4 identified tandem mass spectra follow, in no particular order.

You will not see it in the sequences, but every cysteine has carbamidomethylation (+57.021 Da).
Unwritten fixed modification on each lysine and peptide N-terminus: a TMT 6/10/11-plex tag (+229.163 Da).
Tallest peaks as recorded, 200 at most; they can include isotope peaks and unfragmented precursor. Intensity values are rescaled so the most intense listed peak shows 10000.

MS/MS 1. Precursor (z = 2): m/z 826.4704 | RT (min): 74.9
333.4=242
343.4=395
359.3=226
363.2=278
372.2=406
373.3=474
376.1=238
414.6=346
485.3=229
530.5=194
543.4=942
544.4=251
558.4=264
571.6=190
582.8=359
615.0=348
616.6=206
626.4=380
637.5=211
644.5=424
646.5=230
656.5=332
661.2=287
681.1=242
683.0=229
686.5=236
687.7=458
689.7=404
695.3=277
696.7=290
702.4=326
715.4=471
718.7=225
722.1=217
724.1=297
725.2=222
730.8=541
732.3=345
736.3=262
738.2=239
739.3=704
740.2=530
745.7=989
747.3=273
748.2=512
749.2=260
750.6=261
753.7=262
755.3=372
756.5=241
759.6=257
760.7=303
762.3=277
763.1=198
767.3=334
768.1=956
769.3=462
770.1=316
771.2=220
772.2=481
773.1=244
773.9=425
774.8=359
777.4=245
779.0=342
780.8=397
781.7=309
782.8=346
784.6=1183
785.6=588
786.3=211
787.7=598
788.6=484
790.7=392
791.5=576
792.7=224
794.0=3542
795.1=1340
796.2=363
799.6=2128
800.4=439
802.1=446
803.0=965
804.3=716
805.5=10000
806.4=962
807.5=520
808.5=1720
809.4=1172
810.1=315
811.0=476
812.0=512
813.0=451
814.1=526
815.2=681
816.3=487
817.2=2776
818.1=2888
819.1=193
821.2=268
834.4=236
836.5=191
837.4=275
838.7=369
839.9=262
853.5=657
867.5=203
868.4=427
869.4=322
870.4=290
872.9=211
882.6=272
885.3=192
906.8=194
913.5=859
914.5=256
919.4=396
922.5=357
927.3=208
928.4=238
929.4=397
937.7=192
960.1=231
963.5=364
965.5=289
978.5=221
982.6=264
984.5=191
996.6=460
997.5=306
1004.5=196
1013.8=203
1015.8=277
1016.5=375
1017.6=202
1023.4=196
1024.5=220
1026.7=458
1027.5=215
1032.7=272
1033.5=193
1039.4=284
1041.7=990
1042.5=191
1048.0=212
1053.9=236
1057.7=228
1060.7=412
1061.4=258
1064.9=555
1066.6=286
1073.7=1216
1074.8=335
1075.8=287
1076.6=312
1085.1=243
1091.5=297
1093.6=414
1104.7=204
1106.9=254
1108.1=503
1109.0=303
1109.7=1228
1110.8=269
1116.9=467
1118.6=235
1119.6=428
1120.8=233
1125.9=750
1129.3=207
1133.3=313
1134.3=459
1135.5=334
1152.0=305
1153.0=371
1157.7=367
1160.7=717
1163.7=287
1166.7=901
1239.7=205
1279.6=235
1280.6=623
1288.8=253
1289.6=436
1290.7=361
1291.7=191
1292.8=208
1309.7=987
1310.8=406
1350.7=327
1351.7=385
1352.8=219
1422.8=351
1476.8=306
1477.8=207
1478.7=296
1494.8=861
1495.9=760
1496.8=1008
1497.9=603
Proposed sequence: LAEIQELHQSVR
Probability correct: 99%
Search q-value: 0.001
What each peak is: 543.4 b3, 544.4 b3 iso1, 626.4 y5, 656.5 b4, 784.6 b5, 785.6 b5 iso1, 913.5 b6, 914.5 b6 iso1, 996.6 y8, 997.5 y8 iso1, 1026.7 b7, 1027.5 b7 iso1, 1109.7 y9, 1110.8 y9 iso1, 1163.7 b8, 1309.7 y11, 1310.8 y11 iso1

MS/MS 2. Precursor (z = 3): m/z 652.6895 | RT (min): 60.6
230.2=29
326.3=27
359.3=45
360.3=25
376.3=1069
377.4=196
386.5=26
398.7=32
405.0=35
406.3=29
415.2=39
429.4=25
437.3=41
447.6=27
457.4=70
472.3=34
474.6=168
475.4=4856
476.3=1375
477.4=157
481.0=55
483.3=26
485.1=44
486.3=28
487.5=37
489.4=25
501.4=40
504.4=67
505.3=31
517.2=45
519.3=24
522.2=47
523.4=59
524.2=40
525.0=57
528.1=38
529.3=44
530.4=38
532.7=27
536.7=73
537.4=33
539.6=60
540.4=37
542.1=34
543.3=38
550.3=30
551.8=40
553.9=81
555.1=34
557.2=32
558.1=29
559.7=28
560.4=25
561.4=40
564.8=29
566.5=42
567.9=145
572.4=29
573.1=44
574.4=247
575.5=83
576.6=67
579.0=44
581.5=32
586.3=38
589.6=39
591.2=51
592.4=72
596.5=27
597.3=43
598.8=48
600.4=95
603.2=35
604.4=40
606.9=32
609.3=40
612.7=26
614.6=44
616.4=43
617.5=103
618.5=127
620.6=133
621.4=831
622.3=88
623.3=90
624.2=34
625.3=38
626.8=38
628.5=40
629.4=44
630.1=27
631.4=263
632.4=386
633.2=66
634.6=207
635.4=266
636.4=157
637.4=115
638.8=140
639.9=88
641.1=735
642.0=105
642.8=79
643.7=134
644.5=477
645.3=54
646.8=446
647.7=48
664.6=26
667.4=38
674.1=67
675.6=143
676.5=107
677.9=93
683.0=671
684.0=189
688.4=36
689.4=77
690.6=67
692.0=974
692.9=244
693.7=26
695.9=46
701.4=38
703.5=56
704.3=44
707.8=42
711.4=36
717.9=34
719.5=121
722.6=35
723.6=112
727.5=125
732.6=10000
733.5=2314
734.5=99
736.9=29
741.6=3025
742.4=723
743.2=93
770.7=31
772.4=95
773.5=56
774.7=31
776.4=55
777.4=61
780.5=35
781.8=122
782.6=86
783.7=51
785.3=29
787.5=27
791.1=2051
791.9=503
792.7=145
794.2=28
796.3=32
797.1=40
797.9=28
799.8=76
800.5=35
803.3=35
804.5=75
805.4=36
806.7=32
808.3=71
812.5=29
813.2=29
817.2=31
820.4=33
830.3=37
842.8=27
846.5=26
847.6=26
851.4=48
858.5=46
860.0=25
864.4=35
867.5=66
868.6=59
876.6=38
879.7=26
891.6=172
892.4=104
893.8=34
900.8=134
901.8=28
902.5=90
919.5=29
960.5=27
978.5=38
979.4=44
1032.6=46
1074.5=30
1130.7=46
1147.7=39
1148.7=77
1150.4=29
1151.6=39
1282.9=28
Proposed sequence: EIGSSTSSSSETVVK
Probability correct: 90%
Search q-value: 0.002
What each peak is: 376.3 y1, 377.4 y1 iso1, 475.4 y2, 476.3 y2 iso1, 574.4 y3, 575.5 y3 iso1, 632.4 b11-H2O^2, 646.8 precursor-H2O^3, 683.0 b12-H2O^2, 692.0 b12^2, 732.6 b13-H2O^2, 741.6 b13^2, 791.1 b14^2

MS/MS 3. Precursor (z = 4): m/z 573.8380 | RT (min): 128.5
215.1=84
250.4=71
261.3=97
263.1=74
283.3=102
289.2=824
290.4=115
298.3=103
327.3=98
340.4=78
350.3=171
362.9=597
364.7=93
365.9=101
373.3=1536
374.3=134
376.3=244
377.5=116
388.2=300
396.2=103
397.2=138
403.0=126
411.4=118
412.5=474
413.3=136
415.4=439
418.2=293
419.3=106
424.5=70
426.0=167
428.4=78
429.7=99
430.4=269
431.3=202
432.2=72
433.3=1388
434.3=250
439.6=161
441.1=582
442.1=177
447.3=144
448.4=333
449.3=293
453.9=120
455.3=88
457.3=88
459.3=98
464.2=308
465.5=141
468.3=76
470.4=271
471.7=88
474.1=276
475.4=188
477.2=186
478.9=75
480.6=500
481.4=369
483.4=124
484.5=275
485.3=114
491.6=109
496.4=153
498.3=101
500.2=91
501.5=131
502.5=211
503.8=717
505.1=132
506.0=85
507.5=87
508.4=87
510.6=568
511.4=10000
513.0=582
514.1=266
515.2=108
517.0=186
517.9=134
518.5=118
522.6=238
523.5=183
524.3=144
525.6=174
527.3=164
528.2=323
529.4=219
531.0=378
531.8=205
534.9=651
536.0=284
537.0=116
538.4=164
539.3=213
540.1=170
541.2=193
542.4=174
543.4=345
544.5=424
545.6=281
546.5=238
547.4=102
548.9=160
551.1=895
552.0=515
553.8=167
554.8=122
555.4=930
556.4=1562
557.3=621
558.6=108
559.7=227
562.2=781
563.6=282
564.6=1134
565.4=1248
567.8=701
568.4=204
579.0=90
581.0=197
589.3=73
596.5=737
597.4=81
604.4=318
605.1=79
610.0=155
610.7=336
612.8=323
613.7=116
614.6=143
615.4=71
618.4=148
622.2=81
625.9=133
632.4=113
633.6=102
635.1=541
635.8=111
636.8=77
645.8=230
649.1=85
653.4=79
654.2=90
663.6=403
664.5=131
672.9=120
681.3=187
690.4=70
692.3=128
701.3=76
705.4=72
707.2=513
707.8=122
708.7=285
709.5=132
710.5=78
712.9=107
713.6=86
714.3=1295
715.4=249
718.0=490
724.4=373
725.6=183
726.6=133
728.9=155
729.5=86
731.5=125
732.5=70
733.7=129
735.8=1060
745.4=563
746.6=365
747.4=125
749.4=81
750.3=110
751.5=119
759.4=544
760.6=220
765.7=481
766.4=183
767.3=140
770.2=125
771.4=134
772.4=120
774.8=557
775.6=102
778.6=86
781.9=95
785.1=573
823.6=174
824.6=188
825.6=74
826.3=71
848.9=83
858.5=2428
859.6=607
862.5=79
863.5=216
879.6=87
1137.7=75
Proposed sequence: VINPAVGSGLSPLLPLAMSAR
Probability correct: 99%
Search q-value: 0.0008
What each peak is: 373.3 y7^2, 464.2 y4, 556.4 b3, 557.3 b3 iso1, 635.1 y12^2, 724.4 b5, 725.6 b5 iso1, 735.8 y15^2, 745.4 y7, 785.1 y16^2, 858.5 y8, 859.6 y8 iso1

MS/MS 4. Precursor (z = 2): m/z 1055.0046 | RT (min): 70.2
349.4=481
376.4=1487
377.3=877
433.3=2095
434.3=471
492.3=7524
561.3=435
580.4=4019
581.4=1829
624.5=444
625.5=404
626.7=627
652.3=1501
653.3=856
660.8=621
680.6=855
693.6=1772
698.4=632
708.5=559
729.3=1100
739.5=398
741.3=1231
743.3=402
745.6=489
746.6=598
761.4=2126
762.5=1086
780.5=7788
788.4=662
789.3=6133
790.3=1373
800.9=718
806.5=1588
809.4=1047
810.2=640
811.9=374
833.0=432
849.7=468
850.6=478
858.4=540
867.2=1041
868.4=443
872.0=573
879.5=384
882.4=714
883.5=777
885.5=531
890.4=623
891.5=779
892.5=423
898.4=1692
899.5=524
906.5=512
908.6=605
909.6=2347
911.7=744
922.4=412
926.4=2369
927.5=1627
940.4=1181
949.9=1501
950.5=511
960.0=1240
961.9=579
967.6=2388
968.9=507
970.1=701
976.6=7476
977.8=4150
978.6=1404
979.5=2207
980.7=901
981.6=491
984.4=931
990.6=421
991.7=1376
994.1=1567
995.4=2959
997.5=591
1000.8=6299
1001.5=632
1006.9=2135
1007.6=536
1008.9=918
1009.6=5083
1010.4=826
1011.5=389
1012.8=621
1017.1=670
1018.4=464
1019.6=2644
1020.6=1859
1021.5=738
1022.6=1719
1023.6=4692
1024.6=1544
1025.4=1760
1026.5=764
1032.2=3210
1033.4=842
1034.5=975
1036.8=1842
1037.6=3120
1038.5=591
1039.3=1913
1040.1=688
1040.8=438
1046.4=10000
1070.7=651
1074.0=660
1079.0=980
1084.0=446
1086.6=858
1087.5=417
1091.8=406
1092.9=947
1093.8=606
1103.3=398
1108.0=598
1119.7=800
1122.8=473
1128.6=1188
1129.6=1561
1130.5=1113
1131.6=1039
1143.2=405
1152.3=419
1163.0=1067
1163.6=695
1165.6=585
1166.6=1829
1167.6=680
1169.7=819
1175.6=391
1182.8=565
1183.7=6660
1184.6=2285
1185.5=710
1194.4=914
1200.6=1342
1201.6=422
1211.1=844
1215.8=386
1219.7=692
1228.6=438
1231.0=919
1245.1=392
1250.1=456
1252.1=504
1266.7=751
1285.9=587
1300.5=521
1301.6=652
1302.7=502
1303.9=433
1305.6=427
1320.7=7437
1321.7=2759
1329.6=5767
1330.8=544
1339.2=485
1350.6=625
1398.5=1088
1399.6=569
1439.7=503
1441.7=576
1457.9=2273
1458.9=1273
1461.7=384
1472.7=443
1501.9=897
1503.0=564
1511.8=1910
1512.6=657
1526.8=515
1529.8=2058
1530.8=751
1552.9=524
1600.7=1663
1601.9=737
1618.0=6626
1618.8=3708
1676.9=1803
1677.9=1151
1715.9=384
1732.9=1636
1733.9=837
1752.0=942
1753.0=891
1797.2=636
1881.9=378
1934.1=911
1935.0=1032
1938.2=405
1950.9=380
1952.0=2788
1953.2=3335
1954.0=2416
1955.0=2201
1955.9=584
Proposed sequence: FDCHHCNESLFGK
Probability correct: 99%
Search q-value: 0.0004
What each peak is: 376.4 y1, 433.3 y2, 434.3 y2 iso1, 492.3 b2, 580.4 y3, 581.4 y3 iso1, 652.3 b3, 693.6 y4, 729.3 y10^2, 761.4 a4, 780.5 y5, 789.3 b4, 790.3 b4 iso1, 809.4 y11^2, 891.5 y6-H2O, 898.4 a5, 909.6 y6, 926.4 b5, 927.5 b5 iso1, 1023.6 y7, 1024.6 y7 iso1, 1046.4 precursor-H2O^2, 1086.6 b6, 1087.5 b6 iso1, 1165.6 y8-H2O, 1166.6 y8-NH3, 1167.6 y8-NH3 iso1, 1183.7 y8, 1184.6 y8 iso1, 1200.6 b7, 1201.6 b7 iso1, 1301.6 a8, 1320.7 y9, 1321.7 y9 iso1, 1329.6 b8, 1330.8 b8 iso1, 1398.5 b9-H2O, 1439.7 y10-H2O, 1457.9 y10, 1458.9 y10 iso1, 1511.8 b10-H2O, 1529.8 b10, 1530.8 b10 iso1, 1618.0 y11, 1618.8 y11 iso1, 1676.9 b11, 1677.9 b11 iso1, 1732.9 y12, 1733.9 y12 iso1

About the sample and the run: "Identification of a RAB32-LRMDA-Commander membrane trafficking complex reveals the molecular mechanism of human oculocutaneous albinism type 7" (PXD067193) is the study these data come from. Biological source: Homo sapiens. GFP-trap pulldowns from stably transduced cells; on-bead reduction, alkylation, trypsin digestion; TMT 10plex/TMTpro16 labelling, pooling, high-pH RP fractionation; nano-LC Orbitrap Fusion SPS-MS3 data-dependent acquisition; Proteome Discoverer quantification. Conditions of this sample: material: GFP-trap pulldown from cultured cells; treatment: GFP-trap pull-down; method: TMT 10plex, high-pH fractionated, SPS-MS3, Proteome Discoverer result file. For digestion, trypsin was used. Fragmentation type: CID. Fragment masses are of low resolution, good to about 0.5 m/z.